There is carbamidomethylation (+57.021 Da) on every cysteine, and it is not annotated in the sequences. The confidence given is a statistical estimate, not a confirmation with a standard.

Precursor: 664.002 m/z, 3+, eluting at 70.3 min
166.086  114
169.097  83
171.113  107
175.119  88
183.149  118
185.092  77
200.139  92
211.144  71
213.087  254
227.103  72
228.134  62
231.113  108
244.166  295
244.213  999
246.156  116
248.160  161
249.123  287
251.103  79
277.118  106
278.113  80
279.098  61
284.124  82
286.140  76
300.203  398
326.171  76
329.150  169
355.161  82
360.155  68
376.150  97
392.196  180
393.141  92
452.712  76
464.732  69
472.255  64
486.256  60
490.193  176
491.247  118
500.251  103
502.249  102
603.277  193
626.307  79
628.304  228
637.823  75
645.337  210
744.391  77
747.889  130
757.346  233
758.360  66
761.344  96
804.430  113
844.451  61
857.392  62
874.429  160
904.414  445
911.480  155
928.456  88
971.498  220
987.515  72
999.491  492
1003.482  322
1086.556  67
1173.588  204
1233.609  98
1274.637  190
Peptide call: LPDYNITGIVFEHNETK
Probability: 99%
Molecular formula: C90H136N22O29
Intensity explained: 34%
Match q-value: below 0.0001
From protein: Zn-dependent peptidase, putative (EHI_124430, C4LZH9)
Position in protein: 12-28
Species: Entamoeba histolytica
Peaks accounted for: 183.149 = a2, 211.144 = b2, 248.160 = y2, 326.171 = b3, 376.150 = internal PDY, 393.141 = internal DYN, 452.712 = y7(2+), 490.193 = internal PDYN, 491.247 = y4, 502.249 = y8(2+), 603.277 = b5, 626.307 = y16(3+), 628.304 = y5, 637.823 = y11(2+), 757.346 = y6, 874.429 = b8, 904.414 = y7, 987.515 = b9, 1003.482 = y8, 1173.588 = y10, 1274.637 = y11

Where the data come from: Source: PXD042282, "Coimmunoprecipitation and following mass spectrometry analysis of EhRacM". organism=Entamoeba histolytica HM-1:IMSS. Recorded for this sample: strain: HM-1:IMSS; material: trophozoites; genotype: empty vector (pEhEx-HA mock); treatment: DSP crosslinking; medium: BIS medium; extract: anti-HA co-immunoprecipitation eluate. The peptides come from proteins digested with trypsin. The mass spectrometer was Orbitrap Fusion Lumos.